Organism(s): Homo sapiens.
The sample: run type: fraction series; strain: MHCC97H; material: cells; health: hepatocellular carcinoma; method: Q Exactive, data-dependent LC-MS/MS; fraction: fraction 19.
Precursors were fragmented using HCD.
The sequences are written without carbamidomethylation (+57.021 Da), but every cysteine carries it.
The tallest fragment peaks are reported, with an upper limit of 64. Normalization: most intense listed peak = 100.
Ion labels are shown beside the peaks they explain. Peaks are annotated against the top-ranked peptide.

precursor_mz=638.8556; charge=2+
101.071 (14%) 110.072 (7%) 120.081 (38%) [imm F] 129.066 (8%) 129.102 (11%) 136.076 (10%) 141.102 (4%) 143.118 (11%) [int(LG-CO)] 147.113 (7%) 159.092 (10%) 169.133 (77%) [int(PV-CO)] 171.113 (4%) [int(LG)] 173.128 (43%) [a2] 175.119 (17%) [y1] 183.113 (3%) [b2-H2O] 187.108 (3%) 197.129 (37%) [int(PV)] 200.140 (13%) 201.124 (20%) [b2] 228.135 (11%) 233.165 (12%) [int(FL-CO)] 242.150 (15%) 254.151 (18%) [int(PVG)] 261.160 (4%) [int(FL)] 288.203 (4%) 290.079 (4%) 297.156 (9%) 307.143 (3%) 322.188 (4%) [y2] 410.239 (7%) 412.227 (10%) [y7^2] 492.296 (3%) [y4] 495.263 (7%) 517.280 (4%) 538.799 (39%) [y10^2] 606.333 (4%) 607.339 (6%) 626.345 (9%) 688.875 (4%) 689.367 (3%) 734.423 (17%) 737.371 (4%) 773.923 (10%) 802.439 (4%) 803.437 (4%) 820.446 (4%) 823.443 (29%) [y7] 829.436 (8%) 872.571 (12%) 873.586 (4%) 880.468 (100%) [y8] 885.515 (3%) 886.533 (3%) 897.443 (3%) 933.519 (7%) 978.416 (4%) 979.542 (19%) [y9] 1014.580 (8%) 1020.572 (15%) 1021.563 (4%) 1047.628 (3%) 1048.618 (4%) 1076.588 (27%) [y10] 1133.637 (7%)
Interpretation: SLPVGPSFLGFR
Chance of being right: 99%
Not ruled out: none found
PTMs: none | Theoretical neutral mass: 1275.6976 Da | Precursor mass error: -0.7 ppm | Share of listed intensity explained: 63% | Protein match: Constitutive coactivator of PPAR-gamma-like protein 2 (FAM120C, Q9NX05) | Measured neutral mass: 1275.697 Da | Order not fixed by the main ion series: S1-L2, P6-F8, L9-G10